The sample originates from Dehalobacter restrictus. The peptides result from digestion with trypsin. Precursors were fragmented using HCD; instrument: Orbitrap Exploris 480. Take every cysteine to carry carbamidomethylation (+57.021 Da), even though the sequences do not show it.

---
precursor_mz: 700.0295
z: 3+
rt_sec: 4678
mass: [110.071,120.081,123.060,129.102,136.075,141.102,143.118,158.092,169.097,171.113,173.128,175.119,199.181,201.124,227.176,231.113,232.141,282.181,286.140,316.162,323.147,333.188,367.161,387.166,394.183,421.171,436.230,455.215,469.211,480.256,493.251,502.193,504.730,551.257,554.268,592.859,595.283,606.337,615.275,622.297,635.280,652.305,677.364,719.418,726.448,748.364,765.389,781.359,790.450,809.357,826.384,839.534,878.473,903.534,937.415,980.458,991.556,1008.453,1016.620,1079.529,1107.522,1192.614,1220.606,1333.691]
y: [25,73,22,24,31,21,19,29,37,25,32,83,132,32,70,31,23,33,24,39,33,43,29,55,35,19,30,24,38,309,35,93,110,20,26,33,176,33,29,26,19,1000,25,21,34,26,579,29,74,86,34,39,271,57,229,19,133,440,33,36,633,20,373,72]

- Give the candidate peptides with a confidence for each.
    (pyro)-QFQDLGHQAVIIIGDFTGR 0.99

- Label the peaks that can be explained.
  immonium H at 110.071 | immonium F at 120.081 | int. LG-CO at 143.118 | y1-NH3 at 158.092 | int. LG at 171.113 | y1 at 175.119 | int. II-CO at 199.181 | int. II at 227.176 | a2 at 231.113 | y2 at 232.141 | int. DLG at 286.140 | y3-NH3 at 316.162 | int. GHQ at 323.147 | y3 at 333.188 | b3 at 387.166 | int. GHQA at 394.183 | int. GDFT at 421.171 | int. LGHQ at 436.230 | b8++ at 469.211 | y4 at 480.256 | b4 at 502.193 | b9++ at 504.730 | b10++ at 554.268 | y5 at 595.283 | b5 at 615.275 | y6-NH3 at 635.280 | y6 at 652.305 | y7-NH3 at 748.364 | y7 at 765.389 | a7 at 781.359 | b7 at 809.357 | y8 at 878.473 | b8 at 937.415 | a9 at 980.458 | y9 at 991.556 | b9 at 1008.453 | a10 at 1079.529 | b10 at 1107.522 | a11 at 1192.614 | b11 at 1220.606 | b12 at 1333.691
Probably co-isolated: ESPALIIM(ox)ELLR/2 at m/z 700.90, with y5 at 677.364 | y6 at 790.450 | y7 at 903.534 | y8 at 1016.620